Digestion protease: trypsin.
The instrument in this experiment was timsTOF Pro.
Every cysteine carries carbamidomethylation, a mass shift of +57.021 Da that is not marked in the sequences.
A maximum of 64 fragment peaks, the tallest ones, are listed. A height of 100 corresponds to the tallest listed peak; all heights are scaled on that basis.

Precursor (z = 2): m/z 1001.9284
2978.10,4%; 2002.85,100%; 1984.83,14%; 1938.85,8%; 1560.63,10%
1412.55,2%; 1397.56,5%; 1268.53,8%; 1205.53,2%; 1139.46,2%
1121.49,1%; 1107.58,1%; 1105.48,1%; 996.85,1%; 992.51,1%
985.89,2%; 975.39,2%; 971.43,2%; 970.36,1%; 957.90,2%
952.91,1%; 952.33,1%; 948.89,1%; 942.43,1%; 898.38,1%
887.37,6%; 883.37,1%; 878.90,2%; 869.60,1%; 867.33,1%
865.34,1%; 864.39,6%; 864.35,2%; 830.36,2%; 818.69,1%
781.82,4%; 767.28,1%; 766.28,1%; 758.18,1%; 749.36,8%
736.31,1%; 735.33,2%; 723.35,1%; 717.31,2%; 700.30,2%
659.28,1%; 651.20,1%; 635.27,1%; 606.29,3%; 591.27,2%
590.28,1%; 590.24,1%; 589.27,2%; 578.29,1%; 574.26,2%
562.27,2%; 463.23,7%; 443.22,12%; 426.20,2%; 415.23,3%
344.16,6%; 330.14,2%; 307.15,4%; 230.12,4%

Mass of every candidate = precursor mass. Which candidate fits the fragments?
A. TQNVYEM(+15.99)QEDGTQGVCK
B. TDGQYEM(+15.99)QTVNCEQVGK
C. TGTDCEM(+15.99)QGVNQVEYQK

A

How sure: firm, 99%
Matched peaks: {"precursor": 2002.85, "b4": 443.22, "y13": 1560.63, "y11": 1268.53, "y7": 749.36, "y4": 463.23, "b3": 344.16, "y15++": 887.37, "y8": 864.39, "y12": 1397.56, "y2": 307.15, "b2": 230.12, "b5": 606.29, "a4": 415.23, "b6-H2O": 717.31, "b9": 1139.46, "b12": 1412.55, "b6": 735.33, "b4-NH3": 426.20, "b5-NH3": 589.27, "b7-H2O": 864.35, "y14++": 830.36, "y5-NH3": 574.26, "y10": 1121.49, "b7-NH3": 865.34, "a5": 578.29}